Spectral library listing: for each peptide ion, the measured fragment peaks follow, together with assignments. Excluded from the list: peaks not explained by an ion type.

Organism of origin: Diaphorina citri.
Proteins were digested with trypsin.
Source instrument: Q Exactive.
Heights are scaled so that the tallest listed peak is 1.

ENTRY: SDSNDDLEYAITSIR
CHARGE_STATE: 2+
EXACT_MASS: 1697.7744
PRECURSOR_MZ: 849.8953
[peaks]
#1 1180.622  0.159 <y(10)>
#2 1065.584  0.161 <y(9)>
#3 952.512  0.480 <y(8)>
#4 823.465  0.546 <y(7)>
#5 660.399  0.438 <y(6)>
#6 648.318  0.159 <y(11)²⁺>
#7 617.178  0.131 <b(6)-NH3>
#8 589.364  0.370 <y(5)>
#9 519.165  0.126 <b(5)>
#10 476.282  0.651 <y(4)>
#11 432.136  0.185 <internal-DSND>
#12 375.234  0.298 <y(3)>
#13 345.103  0.115 <internal-NDD>
#14 203.066  0.340 <b(2)>
#15 175.119  0.597 <y(1)>
#16 175.071  0.122 <a(2)>
#17 136.076  1.000 <Imm-Y>
$$$$
Probability: 0.99

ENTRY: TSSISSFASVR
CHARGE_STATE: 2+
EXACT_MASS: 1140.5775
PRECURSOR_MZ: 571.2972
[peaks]
#1 954.504  0.209 <y(9) iso1>
#2 953.499  0.192 <y(9)>
#3 866.470  0.187 <y(8)>
#4 753.387  0.710 <y(7)>
#5 666.352  0.244 <y(6)>
#6 579.323  0.117 <y(5)>
#7 432.261  0.075 <y(4)>
#8 276.119  0.118 <b(3)>
#9 258.109  0.414 <b(3)-H2O>
#10 257.158  0.071 <y(2)-NH3>
#11 201.123  0.117 <internal-SI>
#12 189.087  0.111 <b(2)>
#13 187.108  0.081 <internal-SV>
#14 175.119  0.182 <y(1)>
#15 173.129  0.357 <internal-SI-CO>
#16 171.077  0.204 <b(2)-H2O>
#17 161.092  0.237 <a(2)>
#18 120.081  0.159 <Imm-F>
#19 86.097  1.000 <Imm-L/I>
$$$$
Probability: 0.99

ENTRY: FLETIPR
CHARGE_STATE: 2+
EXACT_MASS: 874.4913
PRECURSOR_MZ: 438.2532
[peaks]
#1 728.427  0.068 <y(6)>
#2 615.348  0.178 <y(5)>
#3 486.305  0.144 <y(4)>
#4 272.171  0.127 <y(2)>
#5 261.159  0.077 <b(2)>
#6 255.145  0.132 <y(2)-NH3>
#7 233.164  0.447 <a(2)>
#8 120.081  1.000 <Imm-F>
#9 86.097  0.542 <Imm-L/I>
#10 84.045  0.046 <Imm-E-H2O>
#11 70.066  0.087 <Imm-P>
$$$$
Probability: 0.98

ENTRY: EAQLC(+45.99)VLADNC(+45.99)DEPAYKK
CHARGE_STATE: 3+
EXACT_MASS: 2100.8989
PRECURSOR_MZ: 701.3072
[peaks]
#1 1412.609  0.110 <y(12)>
#2 1299.533  0.258 <y(11)>
#3 1228.491  0.184 <y(10)>
#4 1113.462  0.158 <y(9)>
#5 850.426  0.113 <y(7)>
#6 830.845  0.117 <y(14)²⁺>
#7 735.407  0.148 <y(6)>
#8 717.396  0.085 <y(6)-H2O>
#9 706.810  0.183 <y(12)²⁺>
#10 650.268  0.137 <y(11)²⁺>
#11 614.750  0.077 <y(10)²⁺>
#12 606.358  0.337 <y(5)>
#13 460.254  0.095 <internal-PAYK>
#14 438.269  0.099 <y(3)>
#15 424.219  0.176 <b(4)-H2O>
#16 362.155  0.222 <internal-LC(+45.99)V>
#17 332.159  0.054 <internal-PAY>
#18 329.143  0.154 <b(3)>
#19 311.134  1.000 <b(3)-H2O>
#20 300.156  0.056 <internal-LAD>
#21 292.164  0.066 <internal-YK>
#22 275.207  0.118 <y(2)>
#23 263.087  0.182 <internal-LC(+45.99)>
#24 249.072  0.249 <internal-C(+45.99)V>
#25 227.103  0.058 <internal-EP>
#26 221.078  0.253 <internal-C(+45.99)V-CO>
#27 213.160  0.100 <internal-VL>
#28 200.103  0.161 <internal-AQ>
#29 185.164  0.146 <internal-VL-CO>
#30 183.076  0.217 <b(2)-H2O>
#31 173.092  0.157 <a(2)>
#32 147.112  0.146 <y(1)>
$$$$
Probability: 0.99